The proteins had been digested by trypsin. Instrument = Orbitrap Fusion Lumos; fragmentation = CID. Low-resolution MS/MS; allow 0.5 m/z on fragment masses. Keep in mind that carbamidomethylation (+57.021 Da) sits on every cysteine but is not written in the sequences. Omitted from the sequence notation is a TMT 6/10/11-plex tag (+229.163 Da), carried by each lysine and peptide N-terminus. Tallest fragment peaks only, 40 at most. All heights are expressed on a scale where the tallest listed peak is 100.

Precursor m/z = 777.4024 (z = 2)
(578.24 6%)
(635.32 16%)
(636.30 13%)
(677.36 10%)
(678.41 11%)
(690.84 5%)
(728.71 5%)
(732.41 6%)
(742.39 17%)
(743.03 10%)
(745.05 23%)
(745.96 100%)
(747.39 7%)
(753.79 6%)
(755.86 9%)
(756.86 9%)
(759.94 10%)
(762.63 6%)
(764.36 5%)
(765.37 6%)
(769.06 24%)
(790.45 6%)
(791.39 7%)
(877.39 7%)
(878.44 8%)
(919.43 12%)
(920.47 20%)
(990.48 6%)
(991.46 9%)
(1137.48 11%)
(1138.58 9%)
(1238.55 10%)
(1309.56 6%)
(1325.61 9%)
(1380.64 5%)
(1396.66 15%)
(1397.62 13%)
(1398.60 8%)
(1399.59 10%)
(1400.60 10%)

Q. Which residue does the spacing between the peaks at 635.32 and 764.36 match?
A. A residue mass of 129.04, that of glutamate (E), matches the observed gap of 129.04.

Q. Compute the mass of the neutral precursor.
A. 1552.790 Da, calculated as (m/z − 1.00728) × 2.

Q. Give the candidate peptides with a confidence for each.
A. {"STCVLEAFGNAR": "99%"}

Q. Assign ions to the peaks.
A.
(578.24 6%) b3
(635.32 16%) y6
(636.30 13%) unassigned
(677.36 10%) b4
(678.41 11%) unassigned
(690.84 5%) unassigned
(728.71 5%) unassigned
(732.41 6%) unassigned
(742.39 17%) unassigned
(743.03 10%) unassigned
(745.05 23%) unassigned
(745.96 100%) unassigned
(747.39 7%) y7-NH3
(753.79 6%) unassigned
(755.86 9%) unassigned
(756.86 9%) unassigned
(759.94 10%) unassigned
(762.63 6%) unassigned
(764.36 5%) y7
(765.37 6%) unassigned
(769.06 24%) unassigned
(790.45 6%) b5
(791.39 7%) unassigned
(877.39 7%) y8
(878.44 8%) unassigned
(919.43 12%) b6
(920.47 20%) unassigned
(990.48 6%) b7
(991.46 9%) unassigned
(1137.48 11%) b8
(1138.58 9%) b8 M+1
(1238.55 10%) unassigned
(1309.56 6%) unassigned
(1325.61 9%) unassigned
(1380.64 5%) unassigned
(1396.66 15%) unassigned
(1397.62 13%) unassigned
(1398.60 8%) unassigned
(1399.59 10%) unassigned
(1400.60 10%) unassigned

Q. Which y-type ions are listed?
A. y6, y7 and y8.

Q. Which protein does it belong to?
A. Unconventional myosin-Ig (MYO1G, B0I1T2), residues 141 to 152.

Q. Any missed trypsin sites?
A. Count: 0.

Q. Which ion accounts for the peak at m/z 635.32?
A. That's y6 at m/z 635.32, in other words the last 6 residues (AFGNAR), charge 1+.